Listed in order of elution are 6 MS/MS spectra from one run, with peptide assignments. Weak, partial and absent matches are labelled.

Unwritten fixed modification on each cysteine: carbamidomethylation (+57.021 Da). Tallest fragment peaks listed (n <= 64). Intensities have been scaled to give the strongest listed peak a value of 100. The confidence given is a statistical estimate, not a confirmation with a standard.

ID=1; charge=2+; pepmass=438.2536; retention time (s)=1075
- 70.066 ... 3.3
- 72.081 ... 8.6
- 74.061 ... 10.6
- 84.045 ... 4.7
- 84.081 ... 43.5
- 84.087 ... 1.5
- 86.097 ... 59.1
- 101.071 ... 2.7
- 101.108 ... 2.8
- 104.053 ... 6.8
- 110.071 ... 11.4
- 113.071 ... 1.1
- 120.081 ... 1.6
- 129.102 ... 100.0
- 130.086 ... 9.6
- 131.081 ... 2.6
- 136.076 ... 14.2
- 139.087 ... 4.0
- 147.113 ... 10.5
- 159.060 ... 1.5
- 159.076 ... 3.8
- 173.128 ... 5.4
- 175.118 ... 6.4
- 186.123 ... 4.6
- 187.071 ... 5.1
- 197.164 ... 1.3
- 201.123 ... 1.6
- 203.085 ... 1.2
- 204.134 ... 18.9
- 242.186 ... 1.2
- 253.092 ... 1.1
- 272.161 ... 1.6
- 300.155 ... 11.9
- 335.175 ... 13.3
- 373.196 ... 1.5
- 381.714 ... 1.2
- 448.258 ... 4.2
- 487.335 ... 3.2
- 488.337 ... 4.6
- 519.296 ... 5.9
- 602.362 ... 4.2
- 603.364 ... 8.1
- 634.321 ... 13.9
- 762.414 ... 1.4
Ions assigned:
y1-H2O 129.102
imm(L/I) 86.097
imm(K-NH3) 84.081
y2 204.134
y6 634.321
y3 335.175
int. DAL 300.155
y1 147.113
y1-NH3 130.086
imm(M) 104.053
y5 519.296
y2-H2O 186.123
y4 448.258
imm(K) 101.108
y7-NH3++ 373.196
y7 762.414
b2 242.186
y7++ 381.714
Top hit: LKDALMGK
Conf.: 0.99

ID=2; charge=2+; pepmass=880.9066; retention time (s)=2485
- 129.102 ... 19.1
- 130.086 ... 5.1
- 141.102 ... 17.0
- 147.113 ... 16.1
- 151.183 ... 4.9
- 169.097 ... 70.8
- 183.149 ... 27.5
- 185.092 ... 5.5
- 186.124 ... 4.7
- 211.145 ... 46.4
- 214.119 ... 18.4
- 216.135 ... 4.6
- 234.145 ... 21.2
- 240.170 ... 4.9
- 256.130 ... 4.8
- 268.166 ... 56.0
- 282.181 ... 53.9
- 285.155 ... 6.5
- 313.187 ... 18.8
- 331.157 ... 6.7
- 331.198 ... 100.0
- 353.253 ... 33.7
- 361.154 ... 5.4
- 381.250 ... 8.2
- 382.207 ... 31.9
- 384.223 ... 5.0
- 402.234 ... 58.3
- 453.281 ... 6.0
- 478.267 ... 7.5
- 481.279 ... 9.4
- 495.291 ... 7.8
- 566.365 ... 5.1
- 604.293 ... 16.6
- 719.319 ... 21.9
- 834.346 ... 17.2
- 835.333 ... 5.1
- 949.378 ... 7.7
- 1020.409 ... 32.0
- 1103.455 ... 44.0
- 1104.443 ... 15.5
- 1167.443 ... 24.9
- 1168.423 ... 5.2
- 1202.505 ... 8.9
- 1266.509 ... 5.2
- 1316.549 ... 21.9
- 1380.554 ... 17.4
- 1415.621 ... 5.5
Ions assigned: nothing assigned
Top hit: unidentified

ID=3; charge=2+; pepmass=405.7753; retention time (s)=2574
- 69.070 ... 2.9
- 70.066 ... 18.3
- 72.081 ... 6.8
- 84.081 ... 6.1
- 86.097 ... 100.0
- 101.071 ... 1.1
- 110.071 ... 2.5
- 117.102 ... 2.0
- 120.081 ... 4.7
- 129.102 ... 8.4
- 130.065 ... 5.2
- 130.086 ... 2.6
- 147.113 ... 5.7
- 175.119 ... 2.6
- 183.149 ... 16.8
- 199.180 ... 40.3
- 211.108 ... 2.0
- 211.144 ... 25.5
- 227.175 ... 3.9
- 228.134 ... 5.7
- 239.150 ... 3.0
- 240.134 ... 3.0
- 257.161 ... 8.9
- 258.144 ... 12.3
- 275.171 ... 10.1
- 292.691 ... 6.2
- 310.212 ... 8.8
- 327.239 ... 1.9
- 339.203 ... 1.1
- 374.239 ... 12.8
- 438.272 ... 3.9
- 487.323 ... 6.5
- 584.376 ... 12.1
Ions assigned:
imm(L/I) 86.097
a2 199.180
int. IP 211.144
imm(P) 70.066
int. IP-CO 183.149
y3 374.239
y2-NH3 258.144
y5 584.376
y2 275.171
y2-H2O 257.161
int. PLV 310.212
y1-H2O 129.102
imm(V) 72.081
y4 487.323
y5++ 292.691
imm(K-NH3) 84.081
y1 147.113
int. VQ 228.134
b2 227.175
int. PLVQ 438.272
y1-NH3 130.086
imm(Q) 101.071
Top hit: IIPLVQK
Conf.: 0.90

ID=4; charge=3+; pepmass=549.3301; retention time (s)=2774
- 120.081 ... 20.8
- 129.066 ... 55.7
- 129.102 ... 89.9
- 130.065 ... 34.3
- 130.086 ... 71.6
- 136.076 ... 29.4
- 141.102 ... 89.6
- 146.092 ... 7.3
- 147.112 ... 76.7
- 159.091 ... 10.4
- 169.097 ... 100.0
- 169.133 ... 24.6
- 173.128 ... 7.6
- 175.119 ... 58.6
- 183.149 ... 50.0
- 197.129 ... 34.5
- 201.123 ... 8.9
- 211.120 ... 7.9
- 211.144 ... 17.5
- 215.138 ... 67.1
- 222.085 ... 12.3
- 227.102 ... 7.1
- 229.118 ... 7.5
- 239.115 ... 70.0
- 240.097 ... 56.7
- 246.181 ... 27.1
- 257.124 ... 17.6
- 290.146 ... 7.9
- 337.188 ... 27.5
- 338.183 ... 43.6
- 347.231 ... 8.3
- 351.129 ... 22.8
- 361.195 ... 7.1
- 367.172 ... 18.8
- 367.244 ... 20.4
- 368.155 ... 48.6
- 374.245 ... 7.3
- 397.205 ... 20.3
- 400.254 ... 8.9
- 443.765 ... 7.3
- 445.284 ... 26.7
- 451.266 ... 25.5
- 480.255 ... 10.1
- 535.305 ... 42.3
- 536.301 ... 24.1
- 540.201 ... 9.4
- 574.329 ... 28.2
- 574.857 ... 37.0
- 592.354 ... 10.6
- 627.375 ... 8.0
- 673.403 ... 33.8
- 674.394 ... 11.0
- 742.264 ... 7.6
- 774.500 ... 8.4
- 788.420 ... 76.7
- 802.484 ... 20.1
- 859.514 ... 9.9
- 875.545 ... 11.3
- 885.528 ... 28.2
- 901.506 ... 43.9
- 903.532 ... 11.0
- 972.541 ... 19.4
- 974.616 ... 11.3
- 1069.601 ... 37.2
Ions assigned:
y1-H2O 129.102
y1 147.112
y1-NH3 130.086
b2-H2O 239.115
b2-NH3 240.097
b3-NH3 368.155
y11++ 574.857
y2 246.181
b10-H2O++ 536.301
int. PLR 367.244
b3-H2O 367.172
b2 257.124
int. PLRPAG 592.354
b4-H2O 480.255
y3 347.231
Top hit: QQQLPLRPAGPLTVK
Conf.: 0.90

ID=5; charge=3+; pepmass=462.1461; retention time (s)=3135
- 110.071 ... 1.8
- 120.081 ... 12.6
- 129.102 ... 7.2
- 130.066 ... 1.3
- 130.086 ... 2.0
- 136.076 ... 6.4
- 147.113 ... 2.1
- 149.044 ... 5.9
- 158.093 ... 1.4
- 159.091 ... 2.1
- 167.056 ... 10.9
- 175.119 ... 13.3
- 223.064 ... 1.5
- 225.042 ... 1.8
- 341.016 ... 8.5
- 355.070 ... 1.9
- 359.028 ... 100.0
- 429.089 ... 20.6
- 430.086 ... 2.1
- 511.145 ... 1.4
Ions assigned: nothing assigned
Top hit: unknown

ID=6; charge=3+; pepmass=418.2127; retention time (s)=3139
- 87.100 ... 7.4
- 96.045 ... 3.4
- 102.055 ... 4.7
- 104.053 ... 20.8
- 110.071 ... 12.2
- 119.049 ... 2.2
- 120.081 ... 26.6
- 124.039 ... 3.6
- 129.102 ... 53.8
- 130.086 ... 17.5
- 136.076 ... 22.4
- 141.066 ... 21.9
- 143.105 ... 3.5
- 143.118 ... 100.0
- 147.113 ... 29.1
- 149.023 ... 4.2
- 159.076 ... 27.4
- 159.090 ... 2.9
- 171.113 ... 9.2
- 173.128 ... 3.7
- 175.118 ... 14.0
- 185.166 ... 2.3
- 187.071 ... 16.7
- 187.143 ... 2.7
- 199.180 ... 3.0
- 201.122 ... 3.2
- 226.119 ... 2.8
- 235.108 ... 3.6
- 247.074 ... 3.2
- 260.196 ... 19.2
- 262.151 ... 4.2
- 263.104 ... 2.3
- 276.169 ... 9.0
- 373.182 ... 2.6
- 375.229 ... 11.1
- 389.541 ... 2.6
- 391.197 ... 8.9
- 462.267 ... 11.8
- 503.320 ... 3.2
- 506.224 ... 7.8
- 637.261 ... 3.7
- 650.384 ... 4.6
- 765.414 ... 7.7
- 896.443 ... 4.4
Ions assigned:
a2 143.118
y1-H2O 129.102
y1 147.113
int. GE-CO 159.076
imm(F) 120.081
imm(M) 104.053
y2 260.196
y1-NH3 130.086
int. GE 187.071
y3 375.229
b2 171.113
int. FK 276.169
int. DFK 391.197
int. DFKD 506.224
y6 765.414
imm(E) 102.055
y5 650.384
y7 896.443
int. DF-CO 235.108
int. MD 247.074
y4 503.320
int. DF 263.104
Top hit: GLGEMDFKDLK
Conf.: 0.99

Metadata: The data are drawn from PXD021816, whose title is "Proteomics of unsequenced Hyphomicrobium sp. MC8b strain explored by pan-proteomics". The biological material was derived from Hyphomicrobium sp. MC8b. Differential label-free shotgun proteomics of the unsequenced dichloromethane-degrading bacterium Hyphomicrobium sp. MC8b grown with dichloromethane or methanol as sole carbon source (five biological replicates each in the study), searched against a pan-proteome database of 13 Hyphomicrobium genomes. The aim was to identify proteins needed for dichloromethane degradation, notably the DcmA dehalogenase. Experimental condition: strain: MC8b; material: cells; medium: mineral minimal medium; time: exponential phase; genome: PRJEB40967. Peptides were produced with trypsin as the protease. Run on Q Exactive HF.